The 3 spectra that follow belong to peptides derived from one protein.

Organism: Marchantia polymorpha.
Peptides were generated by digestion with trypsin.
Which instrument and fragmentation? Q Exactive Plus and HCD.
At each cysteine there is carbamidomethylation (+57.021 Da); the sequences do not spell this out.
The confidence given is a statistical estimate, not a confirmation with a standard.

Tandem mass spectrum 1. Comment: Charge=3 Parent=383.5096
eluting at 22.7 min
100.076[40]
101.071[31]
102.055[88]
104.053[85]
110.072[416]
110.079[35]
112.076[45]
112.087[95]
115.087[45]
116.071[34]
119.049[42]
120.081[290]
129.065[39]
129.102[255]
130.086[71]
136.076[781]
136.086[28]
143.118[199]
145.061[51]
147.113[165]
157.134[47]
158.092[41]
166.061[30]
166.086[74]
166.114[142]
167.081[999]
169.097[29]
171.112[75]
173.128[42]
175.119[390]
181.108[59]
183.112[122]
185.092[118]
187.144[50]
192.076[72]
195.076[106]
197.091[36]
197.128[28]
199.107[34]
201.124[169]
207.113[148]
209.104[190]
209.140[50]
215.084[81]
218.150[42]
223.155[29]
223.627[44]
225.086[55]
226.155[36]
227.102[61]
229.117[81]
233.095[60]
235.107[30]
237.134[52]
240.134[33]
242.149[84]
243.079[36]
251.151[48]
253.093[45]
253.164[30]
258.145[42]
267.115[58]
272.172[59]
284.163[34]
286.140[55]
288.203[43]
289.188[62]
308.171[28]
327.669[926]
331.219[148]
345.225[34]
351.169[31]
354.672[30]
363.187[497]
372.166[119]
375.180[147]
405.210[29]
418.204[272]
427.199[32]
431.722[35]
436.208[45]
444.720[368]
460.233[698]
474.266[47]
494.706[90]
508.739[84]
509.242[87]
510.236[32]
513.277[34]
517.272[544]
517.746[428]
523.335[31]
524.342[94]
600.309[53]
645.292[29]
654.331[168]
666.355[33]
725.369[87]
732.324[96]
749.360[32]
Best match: EMYAHVNER
ID confidence: high
Fragment ions:
ion	m/z
a1	102.055
immonium M	104.053
immonium H	110.072
immonium R-NH3	112.087
immonium Y	136.076
y1-NH3	158.092
y1	175.119
a2	233.095
b2-H2O	243.079
int. AHV	308.171
y5++	327.669
y6-NH3++	354.672
y6++	363.187
int. YAH	372.166
y3	418.204
y7-NH3++	436.208
y7++	444.720
y8++	510.236
y4	517.272
y5	654.331
y6	725.369

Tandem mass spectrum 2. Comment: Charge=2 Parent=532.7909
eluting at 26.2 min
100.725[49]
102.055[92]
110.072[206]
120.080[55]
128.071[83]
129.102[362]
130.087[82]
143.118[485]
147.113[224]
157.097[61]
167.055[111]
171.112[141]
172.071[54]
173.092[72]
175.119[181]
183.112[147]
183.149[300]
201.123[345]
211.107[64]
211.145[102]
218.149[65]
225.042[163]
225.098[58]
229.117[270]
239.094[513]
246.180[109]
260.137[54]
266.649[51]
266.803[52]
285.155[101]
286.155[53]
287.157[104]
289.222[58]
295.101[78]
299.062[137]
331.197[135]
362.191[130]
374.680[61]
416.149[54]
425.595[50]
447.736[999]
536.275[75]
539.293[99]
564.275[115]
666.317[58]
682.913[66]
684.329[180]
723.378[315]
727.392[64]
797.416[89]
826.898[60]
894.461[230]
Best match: GIPIESHPSK
ID confidence: high
Fragment ions:
ion	m/z
immonium E	102.055
immonium H	110.072
y1-H2O	129.102
y1-NH3	130.087
a2	143.118
y1	147.113
b2	171.112
y3	331.197
y8++	447.736
int. PIESH	564.275
y6-H2O	666.317
y6	684.329
y7	797.416
y8	894.461

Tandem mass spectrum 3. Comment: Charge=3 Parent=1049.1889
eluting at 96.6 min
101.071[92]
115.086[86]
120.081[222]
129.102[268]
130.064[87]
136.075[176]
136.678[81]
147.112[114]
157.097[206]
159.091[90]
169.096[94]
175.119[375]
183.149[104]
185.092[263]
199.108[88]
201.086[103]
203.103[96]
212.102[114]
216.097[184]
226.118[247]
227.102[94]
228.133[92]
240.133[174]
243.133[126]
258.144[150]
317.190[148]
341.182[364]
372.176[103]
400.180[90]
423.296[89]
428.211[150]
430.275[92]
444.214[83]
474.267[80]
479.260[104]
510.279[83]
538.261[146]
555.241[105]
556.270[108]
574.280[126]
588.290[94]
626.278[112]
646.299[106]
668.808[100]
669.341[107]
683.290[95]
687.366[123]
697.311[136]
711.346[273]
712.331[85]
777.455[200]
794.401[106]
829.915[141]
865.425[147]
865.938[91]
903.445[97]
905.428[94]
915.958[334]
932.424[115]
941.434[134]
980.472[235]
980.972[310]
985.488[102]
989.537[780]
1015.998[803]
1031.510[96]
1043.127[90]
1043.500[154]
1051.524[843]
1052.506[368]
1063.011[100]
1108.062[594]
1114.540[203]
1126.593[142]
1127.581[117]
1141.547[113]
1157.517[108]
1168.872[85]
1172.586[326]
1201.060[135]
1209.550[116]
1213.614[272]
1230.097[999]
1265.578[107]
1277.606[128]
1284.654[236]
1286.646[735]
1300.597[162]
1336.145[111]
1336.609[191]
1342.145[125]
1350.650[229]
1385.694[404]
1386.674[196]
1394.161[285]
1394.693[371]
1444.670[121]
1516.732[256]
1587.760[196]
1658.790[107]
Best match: GVTTSQLDELAAETAAAMTASHPDYALLAAR
ID confidence: high
Fragment ions:
ion	m/z
immonium Q	101.071
a2	129.102
immonium Y	136.075
b2	157.097
y1	175.119
int. TT-H2O	185.092
int. AE	201.086
int. TT	203.103
int. SQ	216.097
b3-H2O	240.133
int. EL	243.133
b3	258.144
y3	317.190
b4-H2O	341.182
b5-H2O	428.211
y4	430.275
b6-H2O	556.270
b6	574.280
b7-H2O	669.341
b7	687.366
y7	777.455
y15++	794.401
y16++	829.915
y17++	865.425
y18++	915.958
y19++	980.472
y19++ M+1	980.972
y9	989.537
y20++	1015.998
precursor-NH3+++	1043.500
y21++	1051.524
y22++	1108.062
y10	1126.593
y23++	1172.586
y11	1213.614
y24++	1230.097
y25-H2O++	1277.606
y12	1284.654
y25++	1286.646
y26-NH3++	1342.145
y26++	1350.650
y13	1385.694
y27++	1394.161
y14	1516.732
y15	1587.760
y16	1658.790

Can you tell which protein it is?
Ribonucleoside-diphosphate reductase (AXG93_1629s1110, A0A176WEY5).

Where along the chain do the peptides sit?
GVTTSQLDELAAETAAAMTASHPDYALLAAR (53-83), EMYAHVNER (103-111), GIPIESHPSK (462-471).

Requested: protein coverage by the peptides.
The peptides cover 50 of the 1455 residues, i.e. 3%.